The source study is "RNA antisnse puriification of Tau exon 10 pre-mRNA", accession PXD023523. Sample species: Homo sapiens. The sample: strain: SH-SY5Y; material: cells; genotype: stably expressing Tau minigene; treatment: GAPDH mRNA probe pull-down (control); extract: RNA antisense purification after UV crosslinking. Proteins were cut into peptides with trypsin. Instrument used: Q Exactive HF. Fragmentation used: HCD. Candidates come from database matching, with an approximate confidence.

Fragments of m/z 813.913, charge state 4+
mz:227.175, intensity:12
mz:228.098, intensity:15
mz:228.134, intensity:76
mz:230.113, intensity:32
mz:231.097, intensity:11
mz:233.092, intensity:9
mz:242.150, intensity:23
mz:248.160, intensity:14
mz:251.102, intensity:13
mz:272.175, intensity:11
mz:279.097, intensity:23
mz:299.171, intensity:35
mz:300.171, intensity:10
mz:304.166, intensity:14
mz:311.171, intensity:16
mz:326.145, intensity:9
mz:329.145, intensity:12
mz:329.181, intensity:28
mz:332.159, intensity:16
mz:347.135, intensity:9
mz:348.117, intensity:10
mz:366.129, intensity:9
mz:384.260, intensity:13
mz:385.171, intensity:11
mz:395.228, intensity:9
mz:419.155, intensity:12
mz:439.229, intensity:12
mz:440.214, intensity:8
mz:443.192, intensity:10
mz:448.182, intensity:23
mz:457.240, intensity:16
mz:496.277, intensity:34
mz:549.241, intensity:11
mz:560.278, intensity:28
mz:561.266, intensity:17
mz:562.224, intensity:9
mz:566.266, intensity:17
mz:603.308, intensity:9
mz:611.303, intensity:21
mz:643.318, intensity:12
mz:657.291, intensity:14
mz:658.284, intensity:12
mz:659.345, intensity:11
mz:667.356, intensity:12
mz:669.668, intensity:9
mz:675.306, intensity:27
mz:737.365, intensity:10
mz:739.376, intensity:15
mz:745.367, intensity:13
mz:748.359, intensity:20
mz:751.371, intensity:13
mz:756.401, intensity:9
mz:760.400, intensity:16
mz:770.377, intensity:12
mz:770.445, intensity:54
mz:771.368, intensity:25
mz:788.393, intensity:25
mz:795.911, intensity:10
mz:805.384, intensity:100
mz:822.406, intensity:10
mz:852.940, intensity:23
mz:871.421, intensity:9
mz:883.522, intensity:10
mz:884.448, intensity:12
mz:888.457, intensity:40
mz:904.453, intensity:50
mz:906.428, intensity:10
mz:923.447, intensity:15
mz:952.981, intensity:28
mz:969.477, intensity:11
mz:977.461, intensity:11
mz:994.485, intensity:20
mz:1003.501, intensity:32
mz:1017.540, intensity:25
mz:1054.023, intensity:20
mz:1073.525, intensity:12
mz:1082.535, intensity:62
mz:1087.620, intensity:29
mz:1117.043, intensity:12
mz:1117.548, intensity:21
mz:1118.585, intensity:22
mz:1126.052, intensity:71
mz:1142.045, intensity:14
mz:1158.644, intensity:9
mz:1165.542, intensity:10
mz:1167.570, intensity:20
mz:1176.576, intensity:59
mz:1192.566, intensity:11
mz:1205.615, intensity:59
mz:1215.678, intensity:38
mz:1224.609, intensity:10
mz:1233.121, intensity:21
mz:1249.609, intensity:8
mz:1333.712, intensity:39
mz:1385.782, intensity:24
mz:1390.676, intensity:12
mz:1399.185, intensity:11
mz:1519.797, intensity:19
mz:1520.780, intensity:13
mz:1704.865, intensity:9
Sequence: INTQW[+31.9898]LLTSGTTEANAWKSTLVGHDTFTK
Conf.: 90%
Modified residues: dioxidation on W5; Monoisotopic mass: 3251.6099 Da; Explained intensity: 65%; Bond coverage: 26 of 28; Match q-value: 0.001; From protein: Streptavidin (P22629); Protein positions: 128-156; Observed mass: 3251.623 Da; Order not shown by the fragments: I1-N2, T28-K29
Fragment assignments: 227.175 internal LL; 228.134 b2; 230.113 internal TQ; 231.097 internal TE; 248.160 y2; 304.166 internal W[+31.9898]L-28; 311.171 b3-18; 329.181 b3; 332.159 internal W[+31.9898]L; 347.135 internal QW[+31.9898]; 395.228 y3; 439.229 b4-18; 440.214 b4-17; 448.182 internal TQW[+31.9898]; 457.240 b4; 496.277 y4; 561.266 internal TQW[+31.9898]L; 562.224 internal NTQW[+31.9898]; 603.308 y11^2; 611.303 y5; 657.291 b5-18; 658.284 b5-17; 667.356 y12^2; 675.306 b5; 748.359 y6; 760.400 y13^2; 770.377 b6-18; 771.368 b6-17; 788.393 b6; 795.911 y14^2; 805.384 y7; 822.406 y23^3; 852.940 y15^2; 884.448 b7-17; 888.457 y16^2; 904.453 y8; 952.981 y17^2; 1003.501 y18^2; 1017.540 y9; 1054.023 y19^2; 1073.525 y20-18^2; 1082.535 y20^2; 1117.043 y21-18^2; 1117.548 y21-17^2; 1118.585 y10; 1126.052 y21^2; 1167.570 y22-18^2; 1176.576 y22^2; 1205.615 y11; 1233.121 y23^2; 1333.712 y12; 1519.797 y13; 1704.865 y15